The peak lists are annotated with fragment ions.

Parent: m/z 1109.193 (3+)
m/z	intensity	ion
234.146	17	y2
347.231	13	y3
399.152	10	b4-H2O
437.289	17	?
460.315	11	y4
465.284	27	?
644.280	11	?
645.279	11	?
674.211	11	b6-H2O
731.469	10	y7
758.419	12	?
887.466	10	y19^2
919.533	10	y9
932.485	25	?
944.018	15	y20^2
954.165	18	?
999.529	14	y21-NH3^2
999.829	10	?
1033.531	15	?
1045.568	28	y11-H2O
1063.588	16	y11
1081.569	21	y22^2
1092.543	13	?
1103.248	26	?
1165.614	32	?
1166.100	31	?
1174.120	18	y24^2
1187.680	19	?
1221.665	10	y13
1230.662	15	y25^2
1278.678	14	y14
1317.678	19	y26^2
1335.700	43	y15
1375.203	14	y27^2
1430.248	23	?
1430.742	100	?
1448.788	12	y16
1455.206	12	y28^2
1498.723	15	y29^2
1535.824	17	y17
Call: EAESC[+57.0215]DC[+71.0371]LQGFQLTHSLGGGTGSGMGTLLISK (35%); or EAESC[+57.0215]DC[+71.0371]LQGFQLTHSLGGGTGSGMGTLLLSK (35%)
The I/L forms fit the peaks equally well.
Neutral mass: 3324.557 Da

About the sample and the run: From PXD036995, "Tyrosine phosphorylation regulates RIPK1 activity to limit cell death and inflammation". The biological source of the sample is Homo sapiens. Conditions of this sample: strain: HEK293T; material: cells; genotype: overexpression of Flag-tagged human RIPK1; treatment: anti-Flag pull-down of Flag-RIPK1; extract: anti-Flag immunoprecipitate, in-gel tryptic digest. Cleaved with trypsin. Spectra from Orbitrap Fusion, fragmentation method HCD.